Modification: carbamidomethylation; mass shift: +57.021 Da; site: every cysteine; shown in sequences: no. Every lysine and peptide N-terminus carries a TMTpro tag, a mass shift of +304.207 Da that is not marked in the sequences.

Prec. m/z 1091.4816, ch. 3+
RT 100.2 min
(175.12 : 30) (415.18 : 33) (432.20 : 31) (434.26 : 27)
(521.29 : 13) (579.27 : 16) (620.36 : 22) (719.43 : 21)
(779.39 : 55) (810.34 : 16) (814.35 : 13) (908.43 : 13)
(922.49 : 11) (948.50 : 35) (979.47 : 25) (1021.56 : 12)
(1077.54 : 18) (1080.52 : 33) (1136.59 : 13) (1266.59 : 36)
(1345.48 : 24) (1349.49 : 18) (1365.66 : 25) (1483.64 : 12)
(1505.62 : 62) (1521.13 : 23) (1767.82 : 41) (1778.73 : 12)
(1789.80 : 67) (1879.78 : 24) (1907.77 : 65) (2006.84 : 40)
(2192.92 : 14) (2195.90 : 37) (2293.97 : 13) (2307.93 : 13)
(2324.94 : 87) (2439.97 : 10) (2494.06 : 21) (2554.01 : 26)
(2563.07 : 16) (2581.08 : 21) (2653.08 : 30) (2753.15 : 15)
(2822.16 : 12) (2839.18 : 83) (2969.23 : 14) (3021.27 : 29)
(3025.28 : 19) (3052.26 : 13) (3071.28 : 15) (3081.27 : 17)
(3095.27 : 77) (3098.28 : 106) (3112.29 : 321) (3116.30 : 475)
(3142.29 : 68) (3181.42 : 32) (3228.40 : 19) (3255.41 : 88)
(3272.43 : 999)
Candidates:
  ESVVNDEMCDICEVWTAESLFPCR, carrying a sodium ion in place of a proton (+21.982 Da) at an undetermined site, 0.90
Source protein: PHD finger protein 24 (Phf24, A0A8I6GMB9)
Assignments: 3272.43 precursor; 2324.94 y18; 2839.18 y23; 1907.77 b13; 1505.62 b10; 779.39 y6; 1767.82 y14; 2006.84 b14; 2195.90 y17; 1266.59 y10; 948.50 b6; 415.18 y3-NH3; 1080.52 y9; 432.20 y3; 2653.08 y21; 175.12 y1; 434.26 b1; 2554.01 y20; 1365.66 y11; 979.47 y8; 1879.78 a13; 620.36 b3; 719.43 b4; 2494.06 b18; 2581.08 b19; 1077.54 b7; 3081.27 b23-NH3; 2563.07 b19-H2O; 579.27 y4; 2192.92 b15; 2307.93 y18-NH3; 521.29 b2; 908.43 y7; 2293.97 b16; 1778.73 b12; 2822.16 y23-NH3; 2439.97 y19

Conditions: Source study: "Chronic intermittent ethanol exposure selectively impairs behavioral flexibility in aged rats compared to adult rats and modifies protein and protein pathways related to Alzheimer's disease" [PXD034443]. Sampled organism(s): Rattus norvegicus. Sample details: material: hippocampus; time: aged (70 weeks old at start); tmt mix: ethanol gavage and water gavage rats; fraction: 16. Proteins were cut into peptides with trypsin. Spectra from Q Exactive HF.